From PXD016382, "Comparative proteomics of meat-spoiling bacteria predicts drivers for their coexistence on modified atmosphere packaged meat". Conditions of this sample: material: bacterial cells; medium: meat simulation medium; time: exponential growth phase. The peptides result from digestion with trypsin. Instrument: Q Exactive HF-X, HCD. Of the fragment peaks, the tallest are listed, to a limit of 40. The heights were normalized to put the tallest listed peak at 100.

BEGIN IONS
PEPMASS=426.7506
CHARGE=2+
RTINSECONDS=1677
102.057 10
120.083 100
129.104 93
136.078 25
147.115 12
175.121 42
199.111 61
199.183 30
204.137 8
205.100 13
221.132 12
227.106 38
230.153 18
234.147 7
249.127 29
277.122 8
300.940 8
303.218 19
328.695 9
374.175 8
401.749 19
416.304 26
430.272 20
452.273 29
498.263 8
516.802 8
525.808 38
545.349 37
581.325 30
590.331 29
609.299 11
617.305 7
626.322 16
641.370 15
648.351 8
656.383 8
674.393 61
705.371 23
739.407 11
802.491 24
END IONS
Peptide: IIQSYTK 90%
Chemical formula: C39H65N9O12
Theoretical neutral mass: 851.4753 Da
Precursor mass error: +13.3 ppm
Protein's organism: Carnobacterium maltaromaticum
Neutral mass: 851.487 Da
Stretches of unproven order: S4-T6
Interpreted peaks:
  147.12 y1
  498.26 y4
  626.32 y5
  739.41 y6
  230.15 y2-H2O
  609.30 y5-NH3
  199.18 a2
  136.08 imm Y